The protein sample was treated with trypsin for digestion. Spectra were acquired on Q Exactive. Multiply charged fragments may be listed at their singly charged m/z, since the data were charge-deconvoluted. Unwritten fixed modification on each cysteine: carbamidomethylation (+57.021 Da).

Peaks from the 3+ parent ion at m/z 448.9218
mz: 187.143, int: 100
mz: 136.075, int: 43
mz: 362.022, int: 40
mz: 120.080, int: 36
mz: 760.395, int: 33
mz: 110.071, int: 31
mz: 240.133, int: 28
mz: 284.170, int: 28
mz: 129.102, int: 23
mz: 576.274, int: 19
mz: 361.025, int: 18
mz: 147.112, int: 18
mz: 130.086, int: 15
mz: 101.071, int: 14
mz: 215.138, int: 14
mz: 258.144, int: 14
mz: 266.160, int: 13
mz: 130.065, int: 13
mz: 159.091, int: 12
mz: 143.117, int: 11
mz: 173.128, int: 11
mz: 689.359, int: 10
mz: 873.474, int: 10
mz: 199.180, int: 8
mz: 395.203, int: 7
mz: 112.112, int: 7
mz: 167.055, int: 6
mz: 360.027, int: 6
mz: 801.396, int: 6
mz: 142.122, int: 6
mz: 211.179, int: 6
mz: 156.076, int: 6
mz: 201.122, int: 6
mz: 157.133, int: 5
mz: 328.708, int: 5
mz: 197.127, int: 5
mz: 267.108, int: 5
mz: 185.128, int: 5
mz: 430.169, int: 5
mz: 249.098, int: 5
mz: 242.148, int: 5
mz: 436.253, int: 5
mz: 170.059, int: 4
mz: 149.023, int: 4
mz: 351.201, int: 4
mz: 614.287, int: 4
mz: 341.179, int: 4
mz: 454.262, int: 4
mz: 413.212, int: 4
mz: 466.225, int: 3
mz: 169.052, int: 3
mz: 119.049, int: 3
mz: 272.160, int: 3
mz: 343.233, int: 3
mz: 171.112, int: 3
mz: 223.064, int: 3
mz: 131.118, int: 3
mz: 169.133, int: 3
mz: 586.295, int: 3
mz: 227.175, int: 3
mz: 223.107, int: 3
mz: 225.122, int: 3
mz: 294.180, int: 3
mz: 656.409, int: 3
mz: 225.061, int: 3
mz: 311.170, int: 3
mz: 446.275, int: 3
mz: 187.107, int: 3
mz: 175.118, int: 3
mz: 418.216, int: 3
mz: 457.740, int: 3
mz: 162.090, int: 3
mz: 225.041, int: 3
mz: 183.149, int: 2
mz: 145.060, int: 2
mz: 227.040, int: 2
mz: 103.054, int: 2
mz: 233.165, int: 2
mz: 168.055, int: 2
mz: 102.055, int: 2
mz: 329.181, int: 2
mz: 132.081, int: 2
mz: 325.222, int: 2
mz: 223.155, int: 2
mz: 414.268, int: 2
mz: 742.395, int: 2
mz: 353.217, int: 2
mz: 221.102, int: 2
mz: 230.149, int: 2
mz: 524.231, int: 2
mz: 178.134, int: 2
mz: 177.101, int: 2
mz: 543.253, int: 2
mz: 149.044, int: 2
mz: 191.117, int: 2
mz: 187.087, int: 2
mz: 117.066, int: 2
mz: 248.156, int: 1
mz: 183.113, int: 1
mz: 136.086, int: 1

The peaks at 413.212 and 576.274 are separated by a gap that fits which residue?
The spacing of 163.062 matches tyrosine (Y), whose residue mass is 163.063.

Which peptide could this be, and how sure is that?
TLGSLIALYEHK
Match probability: 0.99
Also possible: none

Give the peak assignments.
Imm-E	102.055
Imm-H	110.071
int. GS-CO	117.066
y1-H2O	129.102
y1-NH3	130.086
Imm-Y	136.075
int. LG-CO	143.117
int. GS	145.060
y1	147.112
int. IA-CO	157.133
int. LG	171.112
int. SL-CO	173.128
int. SL-H2O	183.113
int. IA	185.128
a2	187.143
b2-H2O	197.127
int. LI-CO	199.180
int. SL	201.122
b2	215.138
int. LI	227.175
int. LGS-H2O	240.133
int. EH-H2O	249.098
int. LGS	258.144
y2-H2O	266.160
int. EH	267.108
b3	272.160
y2	284.170
b4-H2O	341.179
y3-H2O	395.203
y3	413.212
int. YEH	430.169
b5-H2O	454.262
int. LYEH	543.253
y4	576.274
y5	689.359
y6	760.395
y7	873.474

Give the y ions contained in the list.
y1, y2, y3, y4, y5, y6 and y7.

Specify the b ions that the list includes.
b2 and b3.